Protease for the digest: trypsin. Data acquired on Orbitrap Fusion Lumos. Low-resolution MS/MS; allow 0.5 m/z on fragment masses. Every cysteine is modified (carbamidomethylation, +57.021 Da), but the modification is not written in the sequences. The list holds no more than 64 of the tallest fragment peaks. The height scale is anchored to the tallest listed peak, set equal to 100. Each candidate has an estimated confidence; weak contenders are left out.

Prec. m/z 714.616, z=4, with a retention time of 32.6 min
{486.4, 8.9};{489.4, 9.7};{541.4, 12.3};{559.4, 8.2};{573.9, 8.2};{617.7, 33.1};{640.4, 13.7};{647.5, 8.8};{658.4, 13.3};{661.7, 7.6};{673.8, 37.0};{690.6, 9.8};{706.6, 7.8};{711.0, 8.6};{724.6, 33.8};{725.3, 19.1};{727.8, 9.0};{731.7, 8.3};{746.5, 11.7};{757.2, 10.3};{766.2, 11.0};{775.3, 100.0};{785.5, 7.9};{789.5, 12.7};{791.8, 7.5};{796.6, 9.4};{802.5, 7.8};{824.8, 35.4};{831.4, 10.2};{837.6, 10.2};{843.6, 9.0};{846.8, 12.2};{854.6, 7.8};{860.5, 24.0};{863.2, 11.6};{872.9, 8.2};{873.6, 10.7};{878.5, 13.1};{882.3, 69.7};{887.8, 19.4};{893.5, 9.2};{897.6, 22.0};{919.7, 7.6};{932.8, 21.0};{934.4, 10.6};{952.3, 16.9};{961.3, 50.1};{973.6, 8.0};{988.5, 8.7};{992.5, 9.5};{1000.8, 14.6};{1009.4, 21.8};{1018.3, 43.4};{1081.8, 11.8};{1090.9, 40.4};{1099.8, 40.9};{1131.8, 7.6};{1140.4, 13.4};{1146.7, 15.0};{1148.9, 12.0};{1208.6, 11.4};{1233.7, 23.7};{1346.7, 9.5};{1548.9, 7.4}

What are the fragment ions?
y_3+ (489.4), b_6+ (559.4), y_9++ (573.9), y_10++ (617.7), b_7-H2O+ (640.4), b_7+ (658.4), y_11++ (673.8), y_12++ (724.6), y_5+ (746.5), y_13++ (775.3), y_14++ (824.8), y_15++ (882.3), y_16++ (932.8), b_19++ (934.4), y_17++ (961.3), y_7+ (988.5), b_10+ (992.5), y_18++ (1018.3), y_19++ (1099.8), y_9+ (1146.7), b_12+ (1208.6), y_10+ (1233.7), y_11+ (1346.7), y_13+ (1548.9)

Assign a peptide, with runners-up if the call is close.
1. ATEGSIVYNGTDVTTLSGTELKEWRK, 0.99

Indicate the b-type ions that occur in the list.
b6, b7, b10, b12 and b19.

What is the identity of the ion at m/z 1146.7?
m/z 1146.7: y_9+, the last 9 residues (GTELKEWRK), charge 1+.

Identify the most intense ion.
m/z 775.3 is y_13++: the last 13 residues (TTLSGTELKEWRK), charge 2+.

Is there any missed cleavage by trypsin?
After K22 and R25; 2 in total.